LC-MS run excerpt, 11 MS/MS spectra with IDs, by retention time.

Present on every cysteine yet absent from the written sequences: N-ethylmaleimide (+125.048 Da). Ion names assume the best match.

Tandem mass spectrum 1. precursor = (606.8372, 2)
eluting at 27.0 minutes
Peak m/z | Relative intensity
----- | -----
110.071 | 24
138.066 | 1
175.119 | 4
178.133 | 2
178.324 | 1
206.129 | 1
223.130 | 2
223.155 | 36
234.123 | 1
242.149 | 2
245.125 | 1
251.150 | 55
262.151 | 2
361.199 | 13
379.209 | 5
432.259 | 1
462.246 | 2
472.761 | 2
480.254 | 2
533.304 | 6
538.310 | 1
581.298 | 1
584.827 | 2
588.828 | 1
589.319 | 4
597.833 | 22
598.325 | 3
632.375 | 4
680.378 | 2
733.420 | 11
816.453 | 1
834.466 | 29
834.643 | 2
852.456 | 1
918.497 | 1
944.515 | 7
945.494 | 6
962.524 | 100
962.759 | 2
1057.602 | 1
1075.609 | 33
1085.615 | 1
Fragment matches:
  962.524 y(9)
  251.150 b(2)
  223.155 a(2)
  1075.609 y(10)
  834.466 y(8)
  110.071 imm H
  597.833 p-H2O++
  361.199 b(3)-H2O
  733.420 y(7)
  944.515 y(9)-H2O
  533.304 y(5)
  945.494 y(9)-NH3
  379.209 b(3)
  632.375 y(6)
  175.119 y(1)
  598.325 p-NH3++
  480.254 b(4)
  462.246 b(4)-H2O
  680.378 b(6)
  472.761 y(9)-H2O++
  242.149 LQ internal
  262.151 y(2)
  432.259 y(4)
  538.310 y(10)++
  245.125 y(2)-NH3
  816.453 y(8)-H2O
  852.456 b(8)
  1057.602 y(10)-H2O
  581.298 b(5)
ID: HLQTTVTAVSR
Match confidence: secure

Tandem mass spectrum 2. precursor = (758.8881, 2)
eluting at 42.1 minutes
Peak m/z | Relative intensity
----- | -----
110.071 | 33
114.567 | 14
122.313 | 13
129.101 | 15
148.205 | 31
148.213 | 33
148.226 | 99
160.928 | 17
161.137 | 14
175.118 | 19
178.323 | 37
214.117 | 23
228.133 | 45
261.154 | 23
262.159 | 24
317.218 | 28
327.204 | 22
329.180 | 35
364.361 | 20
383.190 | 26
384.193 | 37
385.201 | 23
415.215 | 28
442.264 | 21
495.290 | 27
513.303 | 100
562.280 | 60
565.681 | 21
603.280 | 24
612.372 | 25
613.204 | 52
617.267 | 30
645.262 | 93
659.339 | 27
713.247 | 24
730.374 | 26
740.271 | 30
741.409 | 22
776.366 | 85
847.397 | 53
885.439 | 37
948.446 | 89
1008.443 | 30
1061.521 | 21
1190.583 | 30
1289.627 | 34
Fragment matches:
  948.446 y(11)
  776.366 y(9)
  847.397 y(10)
  228.133 b(2)
  1289.627 y(14)
  1190.583 y(13)
  415.215 ELTA internal
  741.409 b(7)
  327.204 b(3)
  1061.521 y(12)
  175.118 y(1)
ID: INVELTAGGGGNSATR
Match confidence: probable

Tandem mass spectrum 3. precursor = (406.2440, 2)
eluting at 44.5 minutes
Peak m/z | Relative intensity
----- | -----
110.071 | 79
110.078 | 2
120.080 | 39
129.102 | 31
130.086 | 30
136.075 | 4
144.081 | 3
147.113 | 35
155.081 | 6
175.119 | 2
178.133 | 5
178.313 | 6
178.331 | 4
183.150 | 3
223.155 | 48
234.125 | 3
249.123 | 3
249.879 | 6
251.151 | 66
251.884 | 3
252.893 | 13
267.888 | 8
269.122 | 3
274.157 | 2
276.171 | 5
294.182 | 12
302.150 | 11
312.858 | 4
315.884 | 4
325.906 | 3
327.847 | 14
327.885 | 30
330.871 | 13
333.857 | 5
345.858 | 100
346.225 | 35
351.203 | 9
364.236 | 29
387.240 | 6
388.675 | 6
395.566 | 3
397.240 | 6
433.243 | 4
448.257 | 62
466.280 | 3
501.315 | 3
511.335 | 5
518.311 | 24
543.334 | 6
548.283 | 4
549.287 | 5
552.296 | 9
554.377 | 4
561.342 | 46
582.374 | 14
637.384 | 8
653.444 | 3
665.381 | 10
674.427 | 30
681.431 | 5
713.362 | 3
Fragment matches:
  110.071 imm H
  251.151 b(2)
  448.257 y(4)
  223.155 a(2)
  561.342 y(5)
  120.080 imm F
  147.113 y(1)
  346.225 b(3)-H2O
  129.102 y(1)-H2O
  130.086 y(1)-NH3
  674.427 y(6)
  364.236 b(3)
  518.311 b(5)
  294.182 y(2)
  302.150 PGF internal
  665.381 b(6)
  351.203 y(3)
  637.384 a(6)
  397.240 p-H2O++
  155.081 PG internal
  276.171 y(2)-H2O
ID: HLLPGFK
Match confidence: secure

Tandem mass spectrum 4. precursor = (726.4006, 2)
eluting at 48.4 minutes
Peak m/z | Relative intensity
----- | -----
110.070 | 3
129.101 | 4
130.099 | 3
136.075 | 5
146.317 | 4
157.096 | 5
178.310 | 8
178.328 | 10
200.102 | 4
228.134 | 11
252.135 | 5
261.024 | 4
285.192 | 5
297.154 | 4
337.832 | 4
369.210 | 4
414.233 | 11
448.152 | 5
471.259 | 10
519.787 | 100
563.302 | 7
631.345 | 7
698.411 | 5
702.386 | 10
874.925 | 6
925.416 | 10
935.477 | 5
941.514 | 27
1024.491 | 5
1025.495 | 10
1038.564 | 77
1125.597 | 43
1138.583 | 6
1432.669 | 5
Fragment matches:
  519.787 y(12)++
  1038.564 y(12)
  1125.597 y(13)
  941.514 y(11)
  414.233 b(5)
  228.134 b(3)
  702.386 y(8)
  471.259 y(11)++
  563.302 y(13)++
  631.345 y(7)
  200.102 AAG internal
ID: GGLVSPPAAAGAASAVR
Match confidence: probable

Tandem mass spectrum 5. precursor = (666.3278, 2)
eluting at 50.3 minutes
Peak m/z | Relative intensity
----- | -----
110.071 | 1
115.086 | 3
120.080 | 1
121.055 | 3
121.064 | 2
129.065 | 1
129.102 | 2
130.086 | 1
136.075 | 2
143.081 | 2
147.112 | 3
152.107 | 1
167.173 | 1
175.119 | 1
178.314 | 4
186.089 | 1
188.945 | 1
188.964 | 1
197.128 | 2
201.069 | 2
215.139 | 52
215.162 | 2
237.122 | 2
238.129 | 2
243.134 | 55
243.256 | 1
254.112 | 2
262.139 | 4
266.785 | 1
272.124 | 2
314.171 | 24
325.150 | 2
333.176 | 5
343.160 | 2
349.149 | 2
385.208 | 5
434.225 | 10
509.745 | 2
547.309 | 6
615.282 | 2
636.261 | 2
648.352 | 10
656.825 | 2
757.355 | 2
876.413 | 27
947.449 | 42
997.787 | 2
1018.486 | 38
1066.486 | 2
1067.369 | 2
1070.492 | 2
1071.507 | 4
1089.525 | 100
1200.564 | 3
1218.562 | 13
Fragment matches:
  1089.525 y(10)
  243.134 b(2)
  215.139 a(2)
  947.449 y(8)
  1018.486 y(9)
  876.413 y(7)
  314.171 b(3)
  1218.562 y(11)
  434.225 y(4)
  648.352 y(6)
  547.309 y(5)
  333.176 y(3)
  385.208 b(4)
  262.139 y(2)
  1071.507 y(10)-H2O
  1200.564 y(11)-H2O
  115.086 AA-CO internal
  147.112 y(1)
  343.160 EAAA internal
  143.081 AA internal
  272.124 EAA internal
  254.112 EAA-H2O internal
  129.102 y(1)-H2O
  509.745 y(9)++
  130.086 y(1)-NH3
ID: LEAAACTLTADK
Match confidence: secure

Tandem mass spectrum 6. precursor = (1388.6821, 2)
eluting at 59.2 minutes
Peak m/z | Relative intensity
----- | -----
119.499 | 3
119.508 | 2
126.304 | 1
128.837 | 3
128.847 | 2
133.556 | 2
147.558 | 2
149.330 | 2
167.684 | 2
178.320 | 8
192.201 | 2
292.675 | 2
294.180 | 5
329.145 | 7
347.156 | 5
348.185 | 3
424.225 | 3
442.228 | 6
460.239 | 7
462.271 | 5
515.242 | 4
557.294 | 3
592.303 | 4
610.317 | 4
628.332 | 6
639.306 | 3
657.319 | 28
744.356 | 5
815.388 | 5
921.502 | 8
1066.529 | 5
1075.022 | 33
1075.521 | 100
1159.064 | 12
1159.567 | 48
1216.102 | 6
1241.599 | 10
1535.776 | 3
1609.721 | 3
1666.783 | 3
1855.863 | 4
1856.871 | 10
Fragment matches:
  1075.022 y(21)++
  657.319 y(6)
  1159.064 y(23)++
  1241.599 y(12)
  921.502 b(10)
  460.239 b(5)
  329.145 b(4)-H2O
  442.228 b(5)-H2O
  628.332 b(7)
  347.156 b(4)
  815.388 y(8)
  462.271 PAPPV internal
  294.180 PPV internal
  744.356 y(7)
  1855.863 y(18)
  610.317 b(7)-H2O
  639.306 y(6)-H2O
  348.185 y(3)
  1535.776 b(16)
  557.294 b(6)
ID: STSALPAPPVPSSQSQPSLEASPPDSNK
Match confidence: probable

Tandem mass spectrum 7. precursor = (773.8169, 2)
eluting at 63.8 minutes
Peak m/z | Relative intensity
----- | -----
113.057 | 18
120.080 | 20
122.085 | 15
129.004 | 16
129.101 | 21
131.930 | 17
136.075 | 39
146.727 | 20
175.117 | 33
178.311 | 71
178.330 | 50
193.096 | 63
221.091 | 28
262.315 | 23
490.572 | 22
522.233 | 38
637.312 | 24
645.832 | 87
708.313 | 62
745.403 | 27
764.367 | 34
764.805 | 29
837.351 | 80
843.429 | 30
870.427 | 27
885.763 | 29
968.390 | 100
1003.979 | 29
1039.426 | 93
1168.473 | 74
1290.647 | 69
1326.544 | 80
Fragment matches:
  968.390 y(7)
  1039.426 y(8)
  1326.544 y(11)
  837.351 y(6)
  1168.473 y(9)
  193.096 a(2)
  708.313 y(5)
  136.075 imm Y
  522.233 y(4)
  175.117 y(1)
  764.805 p-H2O++
  221.091 b(2)
ID: GYGTEAMEWMSER
Match confidence: secure

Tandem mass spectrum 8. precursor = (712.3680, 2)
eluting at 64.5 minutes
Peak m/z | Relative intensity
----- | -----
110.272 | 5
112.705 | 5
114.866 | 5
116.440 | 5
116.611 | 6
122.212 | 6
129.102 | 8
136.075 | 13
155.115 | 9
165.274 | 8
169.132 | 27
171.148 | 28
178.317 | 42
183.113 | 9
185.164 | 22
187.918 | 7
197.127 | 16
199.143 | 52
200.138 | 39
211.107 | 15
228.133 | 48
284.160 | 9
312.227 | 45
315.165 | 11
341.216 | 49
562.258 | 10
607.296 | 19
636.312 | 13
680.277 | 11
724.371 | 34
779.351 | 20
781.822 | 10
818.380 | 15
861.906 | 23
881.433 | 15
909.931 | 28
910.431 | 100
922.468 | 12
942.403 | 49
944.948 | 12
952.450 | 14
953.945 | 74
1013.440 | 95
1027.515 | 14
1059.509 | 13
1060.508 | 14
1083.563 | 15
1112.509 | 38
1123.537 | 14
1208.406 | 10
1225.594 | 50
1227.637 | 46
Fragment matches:
  1013.440 y(9)
  199.143 b(2)
  1225.594 y(11)
  942.403 y(8)
  312.227 b(3)
  1112.509 y(10)
  171.148 a(2)
  136.075 imm Y
  680.277 y(6)
  129.102 y(1)-H2O
ID: VVLVAYVDESDSK
Match confidence: secure

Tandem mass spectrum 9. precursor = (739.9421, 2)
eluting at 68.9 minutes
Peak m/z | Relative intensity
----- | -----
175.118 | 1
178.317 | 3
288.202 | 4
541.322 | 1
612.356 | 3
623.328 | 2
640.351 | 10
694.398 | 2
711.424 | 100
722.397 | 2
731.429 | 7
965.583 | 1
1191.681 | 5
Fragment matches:
  640.351 b(6)
  731.429 p-NH3++
  1191.681 b(11)
  288.202 y(2)
  612.356 a(6)
  722.397 b(7)-NH3
  623.328 b(6)-NH3
  965.583 b(9)
  175.118 y(1)
ID: RNGQLAVLLPELR
Match confidence: probable

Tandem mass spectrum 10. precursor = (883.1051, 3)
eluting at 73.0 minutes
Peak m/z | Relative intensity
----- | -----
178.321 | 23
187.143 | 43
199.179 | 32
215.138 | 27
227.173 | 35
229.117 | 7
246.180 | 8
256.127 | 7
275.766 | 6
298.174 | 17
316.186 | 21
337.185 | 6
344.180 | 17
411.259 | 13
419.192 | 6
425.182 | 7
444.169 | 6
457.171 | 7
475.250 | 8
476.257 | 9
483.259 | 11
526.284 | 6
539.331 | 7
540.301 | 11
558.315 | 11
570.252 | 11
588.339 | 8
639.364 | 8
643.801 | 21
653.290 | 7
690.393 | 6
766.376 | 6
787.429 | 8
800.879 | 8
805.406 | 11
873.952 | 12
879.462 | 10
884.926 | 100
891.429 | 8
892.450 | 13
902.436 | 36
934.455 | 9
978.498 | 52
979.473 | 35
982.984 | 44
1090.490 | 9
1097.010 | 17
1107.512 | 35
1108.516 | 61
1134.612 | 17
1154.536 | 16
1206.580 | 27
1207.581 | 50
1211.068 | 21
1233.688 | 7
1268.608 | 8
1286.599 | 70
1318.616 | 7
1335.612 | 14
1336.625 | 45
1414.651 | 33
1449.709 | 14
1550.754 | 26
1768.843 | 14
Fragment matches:
  884.926 y(18)++
  1286.599 y(12)
  982.984 y(20)++
  902.436 y(8)
  227.173 b(2)
  1414.651 y(14)
  199.179 a(2)
  1211.068 y(23)++
  643.801 y(12)++
  1097.010 y(21)++
  1154.536 y(22)++
  1768.843 y(18)
  570.252 ILDC internal
  879.462 b(7)
  934.455 y(19)++
  800.879 y(16)++
  425.182 CPV internal
  457.171 LDC internal
  256.127 PAS internal
ID: IILDCPVPASVGAPSAEPHASESFK
Match confidence: probable

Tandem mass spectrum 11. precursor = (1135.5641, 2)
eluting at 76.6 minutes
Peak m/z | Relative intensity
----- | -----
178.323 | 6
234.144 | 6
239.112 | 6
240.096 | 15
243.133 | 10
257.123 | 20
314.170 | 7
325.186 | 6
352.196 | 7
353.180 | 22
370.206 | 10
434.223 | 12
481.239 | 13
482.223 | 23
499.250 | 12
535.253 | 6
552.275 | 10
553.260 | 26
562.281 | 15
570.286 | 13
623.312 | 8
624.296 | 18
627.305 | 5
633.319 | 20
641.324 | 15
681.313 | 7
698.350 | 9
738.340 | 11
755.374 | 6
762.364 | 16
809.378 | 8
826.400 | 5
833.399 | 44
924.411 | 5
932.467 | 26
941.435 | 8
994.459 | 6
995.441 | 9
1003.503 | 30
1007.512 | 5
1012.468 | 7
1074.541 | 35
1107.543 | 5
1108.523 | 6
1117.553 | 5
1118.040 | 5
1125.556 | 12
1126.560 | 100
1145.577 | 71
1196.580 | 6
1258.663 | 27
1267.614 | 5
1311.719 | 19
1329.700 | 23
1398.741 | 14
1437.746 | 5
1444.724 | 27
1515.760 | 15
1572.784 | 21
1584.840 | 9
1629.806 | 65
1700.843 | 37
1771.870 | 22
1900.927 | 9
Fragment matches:
  1126.560 p-H2O++
  1145.577 y(12)
  1629.806 y(18)
  833.399 y(8)
  1700.843 y(19)
  1074.541 y(11)
  1003.503 y(10)
  1258.663 y(13)
  1444.724 y(15)
  932.467 y(9)
  553.260 b(5)-NH3
  482.223 b(4)-NH3
  1329.700 y(14)
  353.180 b(3)-NH3
  1771.870 y(20)
  1572.784 y(17)
  633.319 y(6)
  257.123 b(2)
  624.296 b(6)-NH3
  762.364 y(7)
  562.281 y(5)
  641.324 b(6)
  240.096 b(2)-NH3
  1515.760 y(16)
  481.239 b(4)-H2O
  570.286 b(5)
  1125.556 b(12)
  499.250 b(4)
  434.223 y(4)
  738.340 b(8)-NH3
  370.206 b(3)
  552.275 b(5)-H2O
  243.133 LE internal
  698.350 b(7)
  1900.927 y(21)
  995.441 b(11)-NH3
  809.378 b(9)-NH3
  623.312 b(6)-H2O
  941.435 b(10)
  1012.468 b(11)
  681.313 b(7)-NH3
  314.170 LEA internal
  352.196 b(3)-H2O
  755.374 b(8)
  234.144 y(2)
  239.112 b(2)-H2O
  1196.580 b(13)
  1108.523 b(12)-NH3
  994.459 b(11)-H2O
  826.400 b(9)
  1437.746 b(16)
  1107.543 b(12)-H2O
  1267.614 b(14)
  924.411 b(10)-NH3
  1007.512 y(22)++
ID: QQLEAAGGADAIAAAVAEAQAESK
Match confidence: secure

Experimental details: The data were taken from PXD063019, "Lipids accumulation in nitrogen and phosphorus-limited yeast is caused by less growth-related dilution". The study's record names Yarrowia lipolytica and Rhodotorula toruloides. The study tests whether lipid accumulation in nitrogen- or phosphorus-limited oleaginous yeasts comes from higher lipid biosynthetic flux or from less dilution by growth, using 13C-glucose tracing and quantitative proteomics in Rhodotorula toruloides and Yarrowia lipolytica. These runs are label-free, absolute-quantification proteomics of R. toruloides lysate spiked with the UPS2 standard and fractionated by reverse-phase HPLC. Conditions of this sample: strain: IFO0880; material: cells; method: label-free data-dependent acquisition, Orbitrap Fusion Lumos. Proteolytic enzyme: trypsin. Fragmentation = HCD.